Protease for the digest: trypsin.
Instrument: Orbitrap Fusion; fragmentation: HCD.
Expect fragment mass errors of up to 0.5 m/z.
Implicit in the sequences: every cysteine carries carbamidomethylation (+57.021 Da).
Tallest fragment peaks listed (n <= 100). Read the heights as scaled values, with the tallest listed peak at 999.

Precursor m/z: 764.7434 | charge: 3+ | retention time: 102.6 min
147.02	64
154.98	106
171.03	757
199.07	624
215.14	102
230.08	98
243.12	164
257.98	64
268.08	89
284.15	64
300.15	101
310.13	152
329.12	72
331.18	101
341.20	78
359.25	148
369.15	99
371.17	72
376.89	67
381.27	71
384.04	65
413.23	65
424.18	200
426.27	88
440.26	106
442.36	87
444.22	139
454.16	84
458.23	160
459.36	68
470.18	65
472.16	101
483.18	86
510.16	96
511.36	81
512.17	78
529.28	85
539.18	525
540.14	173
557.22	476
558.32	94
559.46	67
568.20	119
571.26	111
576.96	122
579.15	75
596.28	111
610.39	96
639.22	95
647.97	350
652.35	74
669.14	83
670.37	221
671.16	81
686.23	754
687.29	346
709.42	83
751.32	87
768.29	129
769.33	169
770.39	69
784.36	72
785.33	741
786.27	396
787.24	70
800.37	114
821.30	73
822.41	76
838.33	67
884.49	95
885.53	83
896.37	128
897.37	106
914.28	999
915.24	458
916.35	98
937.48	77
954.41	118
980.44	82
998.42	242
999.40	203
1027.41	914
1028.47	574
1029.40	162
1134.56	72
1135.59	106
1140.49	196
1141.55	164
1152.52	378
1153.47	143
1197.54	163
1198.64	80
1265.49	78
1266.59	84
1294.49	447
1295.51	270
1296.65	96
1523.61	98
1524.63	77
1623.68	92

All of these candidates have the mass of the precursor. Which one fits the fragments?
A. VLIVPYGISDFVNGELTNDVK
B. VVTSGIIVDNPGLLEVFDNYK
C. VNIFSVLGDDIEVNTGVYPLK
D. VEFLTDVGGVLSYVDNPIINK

B, that is, VVTSGIIVDNPGLLEVFDNYK.

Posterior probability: 99%
Peak annotations: y1 = 147.02, a2 = 171.03, b2 = 199.07, b3 = 300.15, y2 = 310.13, b4-H2O = 369.15, y3 = 424.18, b5 = 444.22, a6 = 529.28, y4 = 539.18, y4 iso1 = 540.14, b6 = 557.22, b6 iso1 = 558.32, b12^2 = 576.96, y11^2 = 647.97, b7-H2O = 652.35, b7 = 670.37, y5 = 686.23, y5 iso1 = 687.29, b8-H2O = 751.32, y6-NH3 = 768.29, b8 = 769.33, b8 iso1 = 770.39, y6 = 785.33, y6 iso1 = 786.27, b9 = 884.49, y7-H2O = 896.37, y7 = 914.28, y7 iso1 = 915.24, b10-H2O = 980.44, b10 = 998.42, y8 = 1027.41, y8 iso1 = 1028.47, b12-H2O = 1134.56, y9 = 1140.49, y9 iso1 = 1141.55, b12 = 1152.52, b12 iso1 = 1153.47, y10 = 1197.54, y10 iso1 = 1198.64, b13 = 1265.49, y11 = 1294.49, y11 iso1 = 1295.51, y13 = 1523.61, y13 iso1 = 1524.63